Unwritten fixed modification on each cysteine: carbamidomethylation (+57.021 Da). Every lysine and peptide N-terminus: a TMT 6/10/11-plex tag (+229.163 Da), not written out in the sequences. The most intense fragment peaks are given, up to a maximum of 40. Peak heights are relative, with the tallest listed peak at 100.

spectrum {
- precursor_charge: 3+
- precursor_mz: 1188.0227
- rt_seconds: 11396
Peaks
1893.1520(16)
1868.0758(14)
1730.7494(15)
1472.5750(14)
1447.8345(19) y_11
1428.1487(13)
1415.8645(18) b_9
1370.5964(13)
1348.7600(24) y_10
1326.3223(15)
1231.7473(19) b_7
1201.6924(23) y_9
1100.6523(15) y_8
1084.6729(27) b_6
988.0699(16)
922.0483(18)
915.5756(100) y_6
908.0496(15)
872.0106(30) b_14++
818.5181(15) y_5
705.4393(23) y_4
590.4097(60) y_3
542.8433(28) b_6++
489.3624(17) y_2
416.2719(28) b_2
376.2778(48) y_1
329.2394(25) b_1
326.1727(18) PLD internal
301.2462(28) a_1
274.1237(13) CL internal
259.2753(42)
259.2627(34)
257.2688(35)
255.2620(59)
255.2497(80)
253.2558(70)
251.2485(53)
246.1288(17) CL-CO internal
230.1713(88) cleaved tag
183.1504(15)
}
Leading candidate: VSPVKDFIAGGVGGVCLVFTGQPLDTIK (confidence 0.99)
Formula: C155[13C]12H272N35[15N]3O44S
Theoretical neutral mass: 3561.0249 Da
Precursor mass error: +6.0 ppm
Matched intensity: 56%
Backbone bonds with an ion: 16 of 27
Source protein: Solute carrier family 25 (Mitochondrial carnitine/acylcarnitine transporter), member 20/29 (MGAL_10B029202, A0A8B6DIR2)
Taxon: Mytilus galloprovincialis
Measured neutral mass: 3561.046 Da

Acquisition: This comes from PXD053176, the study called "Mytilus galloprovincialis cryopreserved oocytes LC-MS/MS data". In terms of species, the sample is from Mytilus galloprovincialis. The study tests how two cryoprotectants, dimethyl sulfoxide and ethylene glycol, affect Mediterranean mussel oocytes, either alone with flash freezing or followed by monitored slow freezing, against seawater controls. Oocytes from four females were split into five treatments. The 20 samples were TMT-labelled and pooled, so each run holds a mix of conditions. Sample conditions: material: oocytes; multiplexed conditions: seawater control, DMSO 1.5 M, ethylene glycol 1.5 M, each cryoprotectant with flash freezing or monitored slow freezing; fraction: 8. Cleavage enzyme: trypsin. The instrument was LTQ Orbitrap Elite.